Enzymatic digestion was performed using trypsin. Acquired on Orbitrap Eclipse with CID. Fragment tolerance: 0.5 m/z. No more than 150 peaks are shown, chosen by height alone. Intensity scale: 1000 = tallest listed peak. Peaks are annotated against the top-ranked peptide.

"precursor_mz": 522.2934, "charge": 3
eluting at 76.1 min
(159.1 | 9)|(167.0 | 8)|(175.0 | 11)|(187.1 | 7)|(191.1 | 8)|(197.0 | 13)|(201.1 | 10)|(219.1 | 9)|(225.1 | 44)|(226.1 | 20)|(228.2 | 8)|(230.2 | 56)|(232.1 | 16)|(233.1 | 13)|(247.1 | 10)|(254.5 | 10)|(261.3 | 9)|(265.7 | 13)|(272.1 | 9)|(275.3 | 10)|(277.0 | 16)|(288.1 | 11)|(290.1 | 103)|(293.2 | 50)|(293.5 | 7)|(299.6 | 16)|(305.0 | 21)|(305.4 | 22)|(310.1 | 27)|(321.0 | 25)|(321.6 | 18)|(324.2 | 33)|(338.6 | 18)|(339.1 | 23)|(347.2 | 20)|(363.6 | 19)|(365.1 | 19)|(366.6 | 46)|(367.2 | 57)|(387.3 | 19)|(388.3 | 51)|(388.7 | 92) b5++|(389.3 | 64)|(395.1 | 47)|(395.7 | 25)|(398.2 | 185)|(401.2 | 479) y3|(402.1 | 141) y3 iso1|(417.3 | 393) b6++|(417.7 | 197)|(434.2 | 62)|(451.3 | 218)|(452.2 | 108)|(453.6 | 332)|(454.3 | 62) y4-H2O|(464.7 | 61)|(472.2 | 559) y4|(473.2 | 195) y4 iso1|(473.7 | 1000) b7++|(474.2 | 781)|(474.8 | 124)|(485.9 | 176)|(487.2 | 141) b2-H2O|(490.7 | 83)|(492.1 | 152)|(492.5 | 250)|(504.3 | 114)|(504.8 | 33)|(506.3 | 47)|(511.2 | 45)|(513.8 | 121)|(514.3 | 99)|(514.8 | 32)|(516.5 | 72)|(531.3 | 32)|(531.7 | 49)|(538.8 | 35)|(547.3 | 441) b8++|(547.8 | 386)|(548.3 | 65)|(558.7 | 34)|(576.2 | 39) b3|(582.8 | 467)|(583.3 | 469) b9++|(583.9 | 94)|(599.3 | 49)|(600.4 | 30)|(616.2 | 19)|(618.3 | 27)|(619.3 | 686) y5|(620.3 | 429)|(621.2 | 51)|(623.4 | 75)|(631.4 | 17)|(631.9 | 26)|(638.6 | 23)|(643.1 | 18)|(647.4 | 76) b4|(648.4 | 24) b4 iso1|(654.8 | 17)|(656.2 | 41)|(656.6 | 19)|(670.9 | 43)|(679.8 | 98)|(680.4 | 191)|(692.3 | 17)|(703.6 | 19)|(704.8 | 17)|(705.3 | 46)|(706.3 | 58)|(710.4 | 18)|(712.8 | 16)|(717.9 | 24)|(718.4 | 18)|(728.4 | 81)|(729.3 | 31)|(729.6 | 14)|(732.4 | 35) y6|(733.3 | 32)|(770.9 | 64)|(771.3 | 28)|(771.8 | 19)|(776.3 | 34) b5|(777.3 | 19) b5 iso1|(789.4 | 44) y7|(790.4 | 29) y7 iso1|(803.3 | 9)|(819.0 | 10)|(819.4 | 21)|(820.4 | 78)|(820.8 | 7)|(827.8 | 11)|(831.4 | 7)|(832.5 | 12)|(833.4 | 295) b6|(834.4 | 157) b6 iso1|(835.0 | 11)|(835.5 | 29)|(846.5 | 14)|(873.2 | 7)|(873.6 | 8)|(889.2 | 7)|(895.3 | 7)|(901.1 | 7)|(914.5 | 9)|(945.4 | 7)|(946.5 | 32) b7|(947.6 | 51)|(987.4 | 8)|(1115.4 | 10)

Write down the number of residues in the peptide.
The peptide is 12 residues long.

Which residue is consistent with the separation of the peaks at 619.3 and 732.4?
A residue mass of 113.1, that of leucine or isoleucine (L/I), matches the observed gap of 113.1.

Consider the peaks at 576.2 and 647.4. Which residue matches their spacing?
gap=71.2; residue=alanine (A); residue mass=71.0

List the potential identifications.
#1 [+304.2071]-SLAAEGLFAPER: 0.99

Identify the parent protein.
Exodeoxyribonuclease 7 large subunit (xseA, A0A291QFH6), residues 123 to 134.

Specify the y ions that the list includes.
y3, y4, y5, y6 and y7.